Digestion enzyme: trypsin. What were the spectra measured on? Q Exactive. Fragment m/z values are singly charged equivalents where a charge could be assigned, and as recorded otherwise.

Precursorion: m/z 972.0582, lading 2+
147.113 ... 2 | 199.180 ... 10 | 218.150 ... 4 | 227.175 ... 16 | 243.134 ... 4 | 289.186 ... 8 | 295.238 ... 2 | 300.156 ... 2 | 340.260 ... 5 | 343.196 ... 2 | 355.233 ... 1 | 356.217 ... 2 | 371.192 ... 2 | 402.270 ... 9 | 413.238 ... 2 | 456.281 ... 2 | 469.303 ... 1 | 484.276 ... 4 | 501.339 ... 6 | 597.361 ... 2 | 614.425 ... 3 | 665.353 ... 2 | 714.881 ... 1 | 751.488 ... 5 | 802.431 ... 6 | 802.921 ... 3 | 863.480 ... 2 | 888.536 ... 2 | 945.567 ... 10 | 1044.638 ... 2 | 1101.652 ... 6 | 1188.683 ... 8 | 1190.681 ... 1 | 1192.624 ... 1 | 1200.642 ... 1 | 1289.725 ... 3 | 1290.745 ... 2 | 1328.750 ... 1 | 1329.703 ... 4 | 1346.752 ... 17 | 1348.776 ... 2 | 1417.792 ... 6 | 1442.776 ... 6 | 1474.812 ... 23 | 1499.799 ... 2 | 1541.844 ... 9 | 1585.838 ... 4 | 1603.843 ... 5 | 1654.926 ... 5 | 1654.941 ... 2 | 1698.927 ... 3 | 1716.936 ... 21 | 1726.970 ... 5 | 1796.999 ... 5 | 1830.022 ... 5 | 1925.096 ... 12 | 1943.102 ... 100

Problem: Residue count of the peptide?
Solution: Residues: 20.

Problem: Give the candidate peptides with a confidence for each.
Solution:
* ILLEGAGTSGVGHHIVLAAK (99%)

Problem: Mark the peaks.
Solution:
y1: 147.113
a2: 199.180
y2: 218.150
b2: 227.175
internal-LE: 243.134
y3: 289.186
internal-LEG: 300.156
b3: 340.260
internal-VLAA: 355.233
internal-LLE: 356.217
internal-LEGA: 371.192
y4: 402.270
internal-LLEG: 413.238
b4: 469.303
y5: 501.339
b6: 597.361
y6: 614.425
b14^2: 665.353
y7: 751.488
y17^2: 802.431
b18^2: 863.480
y8: 888.536
y9: 945.567
y10: 1044.638
y11: 1101.652
y12: 1188.683
b13: 1192.624
y13: 1289.725
y14-18: 1328.750
y14: 1346.752
y15: 1417.792
b15: 1442.776
y16: 1474.812
b16: 1541.844
y17-18: 1585.838
y17: 1603.843
b17: 1654.926
y18-18: 1698.927
y18: 1716.936
b19: 1796.999
y19: 1830.022
precursor: 1943.102

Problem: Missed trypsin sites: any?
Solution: None present.